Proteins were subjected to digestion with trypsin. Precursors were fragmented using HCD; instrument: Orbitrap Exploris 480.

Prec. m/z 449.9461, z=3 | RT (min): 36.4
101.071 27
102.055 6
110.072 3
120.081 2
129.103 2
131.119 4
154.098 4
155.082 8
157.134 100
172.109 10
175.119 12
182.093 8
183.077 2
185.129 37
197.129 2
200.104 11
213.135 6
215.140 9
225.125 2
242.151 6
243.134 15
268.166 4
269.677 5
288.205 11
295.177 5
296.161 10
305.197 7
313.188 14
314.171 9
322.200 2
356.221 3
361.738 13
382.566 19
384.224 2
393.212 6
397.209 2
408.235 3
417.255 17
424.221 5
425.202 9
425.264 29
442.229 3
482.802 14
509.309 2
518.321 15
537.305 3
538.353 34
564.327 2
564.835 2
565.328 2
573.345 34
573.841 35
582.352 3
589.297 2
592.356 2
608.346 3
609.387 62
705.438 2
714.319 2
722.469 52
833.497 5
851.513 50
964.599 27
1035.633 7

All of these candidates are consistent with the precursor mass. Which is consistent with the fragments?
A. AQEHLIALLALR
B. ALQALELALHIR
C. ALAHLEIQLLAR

The peptide is ALQALELALHIR (B). Matches among the b and y ions: 3 for A, 19 for B and 3 for C.

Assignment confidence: confident, 99%
Interpreted peaks: 101.07 -> Imm-Q | 102.06 -> Imm-E | 110.07 -> Imm-H | 157.13 -> a2 | 172.11 -> internal-QA-CO | 175.12 -> y1 | 185.13 -> b2 | 200.10 -> internal-QA | 213.14 -> y3++ | 215.14 -> internal-LE-CO | 225.13 -> internal-LE-H2O | 242.15 -> internal-LQ | 243.13 -> internal-LE | 269.68 -> y4++ | 288.21 -> y2 | 295.18 -> b3-H2O | 296.16 -> b3-NH3 | 305.20 -> y5++ | 313.19 -> b3 | 314.17 -> internal-ALE | 356.22 -> internal-LEL | 361.74 -> y6++ | 384.22 -> b4 | 408.24 -> y3-NH3 | 417.26 -> y7-H2O++ | 425.26 -> y3 | 442.23 -> internal-QALE | 482.80 -> y8++ | 518.32 -> y9++ | 538.35 -> y4 | 573.35 -> y10-H2O++ | 573.84 -> y10-NH3++ | 582.35 -> y10++ | 592.36 -> y5-NH3 | 608.35 -> b6-H2O | 609.39 -> y5 | 705.44 -> y6-NH3 | 722.47 -> y6 | 833.50 -> y7-H2O | 851.51 -> y7 | 964.60 -> y8 | 1035.63 -> y9